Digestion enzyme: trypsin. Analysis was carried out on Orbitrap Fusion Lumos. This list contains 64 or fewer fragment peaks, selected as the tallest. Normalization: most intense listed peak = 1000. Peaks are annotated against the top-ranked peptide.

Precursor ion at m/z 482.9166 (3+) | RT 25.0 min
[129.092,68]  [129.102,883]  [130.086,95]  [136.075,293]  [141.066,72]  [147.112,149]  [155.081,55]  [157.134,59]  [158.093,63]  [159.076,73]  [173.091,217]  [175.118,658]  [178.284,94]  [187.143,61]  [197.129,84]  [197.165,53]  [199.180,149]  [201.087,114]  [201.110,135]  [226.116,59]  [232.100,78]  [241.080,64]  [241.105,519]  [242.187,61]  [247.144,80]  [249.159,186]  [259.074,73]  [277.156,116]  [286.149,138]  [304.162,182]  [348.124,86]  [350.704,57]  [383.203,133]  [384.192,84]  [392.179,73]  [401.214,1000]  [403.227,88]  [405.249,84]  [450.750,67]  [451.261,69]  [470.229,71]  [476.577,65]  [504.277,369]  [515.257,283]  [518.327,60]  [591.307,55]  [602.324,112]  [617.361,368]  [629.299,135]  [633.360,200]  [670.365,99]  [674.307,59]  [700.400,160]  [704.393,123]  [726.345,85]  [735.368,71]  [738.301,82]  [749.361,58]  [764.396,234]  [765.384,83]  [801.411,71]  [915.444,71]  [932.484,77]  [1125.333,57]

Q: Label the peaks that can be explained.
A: 175.118 is y1 +R | 304.162 is y2 +E | 401.214 is y3 +P | 201.110 is y3^2 | 515.257 is y4 +N | 629.299 is y5 +N | 242.187 is b2 +KI | 405.249 is b3 +Y | 518.327 is b4 +I | 633.360 is b5 +D | 704.393 is b6 +A | 932.484 is b8 +NN | 158.093 is y1-NH3 | 286.149 is y2-H2O | 383.203 is y3-H2O | 384.192 is y3-NH3 | 801.411 is b7-NH3 | 392.179 is internal-YID | 136.075 is Imm-Y

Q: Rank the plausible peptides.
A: {"KIYIDANNNPER": "very strong"}

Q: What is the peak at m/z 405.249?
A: The peak at m/z 405.249 is the ion b3, which here means the first 3 residues (KIY), charge 1+.

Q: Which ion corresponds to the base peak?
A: m/z 401.214, ion y3, the last 3 residues (PER), charge 1+.